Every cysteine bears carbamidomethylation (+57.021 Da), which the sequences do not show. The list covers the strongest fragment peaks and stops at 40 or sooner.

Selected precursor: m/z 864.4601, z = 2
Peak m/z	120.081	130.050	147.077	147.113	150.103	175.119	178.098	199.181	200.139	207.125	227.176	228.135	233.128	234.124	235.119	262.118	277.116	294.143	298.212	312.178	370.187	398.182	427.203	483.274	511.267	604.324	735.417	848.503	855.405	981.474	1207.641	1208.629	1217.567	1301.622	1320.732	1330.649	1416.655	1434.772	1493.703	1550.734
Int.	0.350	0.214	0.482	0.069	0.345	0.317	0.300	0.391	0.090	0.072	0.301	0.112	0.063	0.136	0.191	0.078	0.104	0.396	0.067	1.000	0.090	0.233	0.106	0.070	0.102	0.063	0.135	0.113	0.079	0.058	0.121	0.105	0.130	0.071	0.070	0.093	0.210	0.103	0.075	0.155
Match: LLATQAHLGSTNLNFQ (confidence 99%)
Elemental formula: C76H122N22O24
Intensity explained: 46%
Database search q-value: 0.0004
Source protein: Small ribosomal subunit protein uS2 (rps-0, P46769)
Residues: 18-33
Taxon: Caenorhabditis elegans
Measured neutral mass: 1726.906 Da
Residues the ladder does not order: T4-H7, G9-N12
Assignments: 147.077 y1, 294.143 y2, 199.181 a2, 120.081 F immonium, 227.176 b2, 130.050 y1-NH3, 234.124 internal NF-CO, 735.417 b7, 1207.641 b12, 848.503 b8, 228.135 internal NL, 277.116 y2-NH3, 1434.772 b14, 200.139 internal NL-CO, 262.118 internal NF, 1320.732 b13, 298.212 b3, 604.324 b12++

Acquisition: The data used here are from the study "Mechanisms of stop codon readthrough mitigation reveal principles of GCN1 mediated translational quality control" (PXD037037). Species in the dataset: Caenorhabditis elegans and Homo sapiens. Digestion enzyme: trypsin. Acquired on Q Exactive HF with HCD.